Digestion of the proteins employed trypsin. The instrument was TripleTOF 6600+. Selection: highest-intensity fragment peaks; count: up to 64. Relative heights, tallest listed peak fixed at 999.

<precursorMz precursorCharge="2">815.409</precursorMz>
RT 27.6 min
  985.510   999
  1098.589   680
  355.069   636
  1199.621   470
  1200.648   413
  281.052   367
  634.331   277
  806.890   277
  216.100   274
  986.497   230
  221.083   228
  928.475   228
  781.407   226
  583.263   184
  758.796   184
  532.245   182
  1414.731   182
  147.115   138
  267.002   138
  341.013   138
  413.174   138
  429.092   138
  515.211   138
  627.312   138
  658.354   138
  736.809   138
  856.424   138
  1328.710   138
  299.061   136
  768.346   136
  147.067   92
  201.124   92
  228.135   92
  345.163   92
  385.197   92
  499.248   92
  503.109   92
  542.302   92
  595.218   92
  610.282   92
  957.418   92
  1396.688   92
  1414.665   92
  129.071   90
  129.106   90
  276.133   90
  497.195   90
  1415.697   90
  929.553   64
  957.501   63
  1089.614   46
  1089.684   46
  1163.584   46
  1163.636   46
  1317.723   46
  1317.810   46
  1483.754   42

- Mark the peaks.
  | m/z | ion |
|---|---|
| 147.115 | y1 +K |
| 634.331 | y6 |
| 781.407 | y7 +F |
| 928.475 | y8 +F |
| 985.510 | y9 +G |
| 1098.589 | y10 +L |
| 1199.621 | y11 +T |
| 1414.731 | y13 +SQ |
| 216.100 | b2 +TN |
| 532.245 | b5 +SQT |
| 201.124 | y2-NH3 |
| 1396.688 | y13-H2O |
| 413.174 | b4-H2O |
| 515.211 | b5-NH3 |
| 627.312 | b6-H2O |
| 806.890 | prec-NH3++ |

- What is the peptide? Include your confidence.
  #1 TNSQTLGFFSTDLAK (near certain, 99%)

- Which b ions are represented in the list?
  b2 and b5.

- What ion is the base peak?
  m/z 985.510 is labelled y9, which refers to the last 9 residues (GFFSTDLAK), charge 1+.